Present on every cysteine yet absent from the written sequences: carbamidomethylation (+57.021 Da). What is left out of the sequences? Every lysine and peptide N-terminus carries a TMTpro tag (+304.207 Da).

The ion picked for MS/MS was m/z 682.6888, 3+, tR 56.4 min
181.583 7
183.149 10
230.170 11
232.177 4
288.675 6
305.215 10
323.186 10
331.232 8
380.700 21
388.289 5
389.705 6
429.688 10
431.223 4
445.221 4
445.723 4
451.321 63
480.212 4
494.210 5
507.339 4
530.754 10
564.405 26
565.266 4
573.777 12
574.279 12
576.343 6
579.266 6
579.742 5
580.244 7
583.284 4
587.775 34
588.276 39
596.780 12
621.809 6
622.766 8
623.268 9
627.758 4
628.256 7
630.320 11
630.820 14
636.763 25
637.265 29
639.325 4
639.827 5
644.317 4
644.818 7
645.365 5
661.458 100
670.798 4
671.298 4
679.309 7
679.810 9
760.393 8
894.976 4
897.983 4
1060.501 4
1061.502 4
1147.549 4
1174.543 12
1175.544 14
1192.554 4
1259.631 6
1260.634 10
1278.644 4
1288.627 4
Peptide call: RDS[+79.9663]DEGNNIPLK
Est. probability: 99%
Lower-ranked matches: none close
Modified residues: phosphorylation on S3 | Formula: C71[13C]14H143N20[15N]4O31P | Calculated monoisotopic mass: 2045.0440 Da | Cleavages seen: 8 of 11 | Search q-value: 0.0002 | Protein's organism: Plasmodium falciparum | Order taken from the database: R1-D2, S3-D4, G6-N7
Explained peaks: b2^2 at 288.675, tag ion at 305.215, b3-H3PO4^2 at 323.186, y3^2 at 331.232, b4-H3PO4^2 at 380.700, b4^2 at 429.688, b5-H3PO4^2 at 445.221, b5-H3PO4^2 iso1 at 445.723, y1 at 451.321, b5^2 at 494.210, b7-H3PO4^2 at 530.754, y2 at 564.405, b2 at 576.343, b7^2 at 579.742, b8-H3PO4^2 at 587.775, b8-H3PO4^2 iso1 at 588.276, b8-H2O^2 at 627.758, b8-NH3^2 at 628.256, b8^2 at 636.763, b8^2 iso1 at 637.265, b9-H3PO4^2 at 644.317, b3-H3PO4 at 645.365, y3 at 661.458, b4-H3PO4 at 760.393, b7-H3PO4 at 1060.501, b7-H3PO4 iso1 at 1061.502, b8-H3PO4 at 1174.543, b8-H3PO4 iso1 at 1175.544

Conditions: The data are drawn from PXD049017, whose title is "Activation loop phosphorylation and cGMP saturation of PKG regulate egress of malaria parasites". Species of origin: Plasmodium falciparum 3D7. Experimental condition: strain: 3D7; material: schizonts; treatment: compound 2 for 2 h then washout for 15 min; extract: phosphopeptides (SMOAC TiO2 and Fe-NTA), high pH reversed-phase fraction; tmt mix: PKG-GFP control, pkg T695A and pkg T695E lines (rapamycin treated), 3 biological x 2 technical replicates; fraction: 4. The peptides come from proteins digested with trypsin. Fragmentation by HCD; spectra measured on Orbitrap Eclipse.